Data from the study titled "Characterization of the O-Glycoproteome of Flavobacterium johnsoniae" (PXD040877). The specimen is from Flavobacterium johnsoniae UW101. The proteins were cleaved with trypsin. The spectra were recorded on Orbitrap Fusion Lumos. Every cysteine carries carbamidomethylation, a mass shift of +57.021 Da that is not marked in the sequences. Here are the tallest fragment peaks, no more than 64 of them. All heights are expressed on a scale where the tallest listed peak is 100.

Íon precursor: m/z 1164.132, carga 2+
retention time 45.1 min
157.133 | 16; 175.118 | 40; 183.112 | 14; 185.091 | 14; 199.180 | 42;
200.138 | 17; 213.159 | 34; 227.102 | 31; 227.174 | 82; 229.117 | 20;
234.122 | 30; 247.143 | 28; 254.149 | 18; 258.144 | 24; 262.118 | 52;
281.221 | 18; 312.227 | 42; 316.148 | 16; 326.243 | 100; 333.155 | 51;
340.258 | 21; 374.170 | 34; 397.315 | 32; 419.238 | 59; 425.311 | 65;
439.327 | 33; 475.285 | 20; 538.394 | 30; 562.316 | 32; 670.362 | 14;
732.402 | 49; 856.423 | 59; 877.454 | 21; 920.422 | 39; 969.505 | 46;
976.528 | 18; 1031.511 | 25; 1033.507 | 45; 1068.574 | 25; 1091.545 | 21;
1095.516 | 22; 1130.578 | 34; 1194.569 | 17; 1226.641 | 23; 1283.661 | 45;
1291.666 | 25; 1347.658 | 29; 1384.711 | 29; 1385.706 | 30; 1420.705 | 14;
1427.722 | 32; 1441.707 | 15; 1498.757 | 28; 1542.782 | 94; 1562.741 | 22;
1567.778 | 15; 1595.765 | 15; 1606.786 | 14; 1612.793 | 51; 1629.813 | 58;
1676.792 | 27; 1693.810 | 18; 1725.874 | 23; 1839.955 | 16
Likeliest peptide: ILVVLLNNTGGTVLGEM(+15.99)NNAIR (very likely)
Share of listed intensity explained: 48% | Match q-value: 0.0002 | Taxon: Flavobacterium johnsoniae | Measured neutral mass: 2326.249 Da | Order taken from the database: N8-T9, G10-V13, G15-I21
Labelled peaks:
175.118 y1
199.180 a2
227.174 b2
258.144 internal-GTV
312.227 internal-LVV
326.243 b3
397.315 a4
425.311 b4
538.394 b5
670.362 y6-CH4SO
856.423 y8-CH4SO
920.422 y8
969.505 y9-CH4SO
1033.507 y9
1068.574 y10-CH4SO
1226.641 y12-CH4SO
1283.661 y13-CH4SO
1347.658 y13
1384.711 y14-CH4SO
1385.706 y14-CH4SO+i
1498.757 y15-CH4SO
1562.741 y15
1612.793 y16-CH4SO
1676.792 y16
1725.874 y17-CH4SO
Further peaks fit a co-eluting peptide: LDSPEFAFESLDVSDISSIQK, charge 2, m/z 1164.06; its peaks: b2 229.117, b3 316.148, y4 475.285, y5 562.316, y8 877.454, y9 976.528, y12 1291.666, y13 1420.705, y14 1567.778